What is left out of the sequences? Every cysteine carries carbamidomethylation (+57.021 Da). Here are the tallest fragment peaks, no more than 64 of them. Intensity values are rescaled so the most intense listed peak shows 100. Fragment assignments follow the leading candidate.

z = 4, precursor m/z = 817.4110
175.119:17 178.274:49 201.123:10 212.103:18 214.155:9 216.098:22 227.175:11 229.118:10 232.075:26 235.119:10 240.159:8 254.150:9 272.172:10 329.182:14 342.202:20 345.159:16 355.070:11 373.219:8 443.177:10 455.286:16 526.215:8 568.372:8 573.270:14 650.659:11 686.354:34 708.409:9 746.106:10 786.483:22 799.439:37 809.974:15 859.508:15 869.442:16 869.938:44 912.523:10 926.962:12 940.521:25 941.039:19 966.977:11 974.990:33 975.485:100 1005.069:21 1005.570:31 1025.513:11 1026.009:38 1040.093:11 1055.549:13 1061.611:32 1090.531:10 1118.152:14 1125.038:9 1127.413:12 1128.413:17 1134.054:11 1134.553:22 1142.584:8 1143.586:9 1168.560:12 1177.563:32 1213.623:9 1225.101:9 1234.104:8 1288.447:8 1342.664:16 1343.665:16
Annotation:
* 201.12 = int LS
* 212.10 = int PN
* 227.18 = int IL
* 229.12 = int LD
* 232.08 = b2
* 342.20 = int ILD
* 345.16 = b3
* 455.29 = int ILDI
* 573.27 = b5
* 650.66 = y18+++
* 686.35 = b6
* 799.44 = b7
* 869.94 = y16++
* 912.52 = b8
* 926.96 = y17++
* 940.52 = y8
* 966.98 = y18-NH3++
* 975.49 = y18++
* 1026.01 = y19++
* 1055.55 = y9
* 1090.53 = y20++
* 1125.04 = y21-H2O++
* 1134.05 = y21++
* 1134.55 = y21++ M+1
* 1142.58 = y10
* 1143.59 = y10 M+1
* 1168.56 = y22-H2O++
* 1177.56 = y22++
* 1213.62 = y11
* 1225.10 = y23-H2O++
* 1234.10 = y23++
* 1342.66 = y12
* 1343.67 = y12 M+1
Suggested sequence: ACILDILLSSETPNPDAIEASN(deam)GTIQEHKK selected as M+1 - 0.90
Calculated mass: 3264.6184 Da
Explained intensity: 57%
Order not fixed by the main ion series: A1-C2, L4-D5, P15-I18, G23-K30

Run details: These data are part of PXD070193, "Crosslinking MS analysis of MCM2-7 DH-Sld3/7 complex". The analysed material came from Saccharomyces cerevisiae. Experimental condition: run type: fraction series; material: purified MCM2-7 double hexamer-Sld3/Sld7 protein complex; treatment: BS3 crosslinking; dose: 5 mM BS3; extract: tryptic peptides, size exclusion enriched crosslinked peptides; fraction: SEC fraction 6. Proteolytic enzyme: trypsin. MS/MS acquired on Orbitrap Fusion Lumos.